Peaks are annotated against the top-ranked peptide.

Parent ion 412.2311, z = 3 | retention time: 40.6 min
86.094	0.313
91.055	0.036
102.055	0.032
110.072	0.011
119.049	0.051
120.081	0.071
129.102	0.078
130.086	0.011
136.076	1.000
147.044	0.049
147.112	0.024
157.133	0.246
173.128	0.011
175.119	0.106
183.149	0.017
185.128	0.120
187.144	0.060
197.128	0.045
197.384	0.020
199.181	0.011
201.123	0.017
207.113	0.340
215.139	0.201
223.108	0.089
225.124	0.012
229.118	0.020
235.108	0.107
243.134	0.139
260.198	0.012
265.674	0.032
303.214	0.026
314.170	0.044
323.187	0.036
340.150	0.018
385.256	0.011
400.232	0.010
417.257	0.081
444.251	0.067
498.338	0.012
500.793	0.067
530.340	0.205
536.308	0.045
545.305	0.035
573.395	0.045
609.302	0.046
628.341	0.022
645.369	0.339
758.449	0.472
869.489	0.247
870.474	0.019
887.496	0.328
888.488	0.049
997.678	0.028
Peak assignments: 136.076 Imm-Y | 758.449 y6 | 207.113 a2 | 645.369 y5 | 887.496 y7 | 869.489 y7-H2O | 157.133 internal AI-CO | 530.340 y4 | 215.139 internal IE-CO | 243.134 internal IE | 185.128 internal AI | 235.108 b2 | 175.119 y1 | 417.257 y3 | 444.251 y7²⁺ | 500.793 y8²⁺ | 536.308 y9²⁺ | 314.170 internal AIE | 323.187 y5²⁺ | 102.055 Imm-E | 265.674 y4²⁺ | 303.214 y2 | 628.341 y5-NH3 | 229.118 internal ID | 870.474 y7-NH3 | 201.123 internal ID-CO | 225.124 internal IE-H2O | 400.232 y3-NH3
Top candidate: YAIEIDLNKR [0.99]
Calculated mass: 1233.6717 Da; Intensity explained: 79%; Cleavages seen: 9 of 9; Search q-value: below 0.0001; Observed mass: 1233.671 Da

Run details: The sample analysed here came from Sordaria macrospora. Experimental condition: strain: R19027 (wild type); genotype: wild type; genome: PRJNA391581; material: mycelium; time: 7 days; medium: BMM liquid medium; method: trypsin digestion, pH 8. Digestion of the proteins employed trypsin.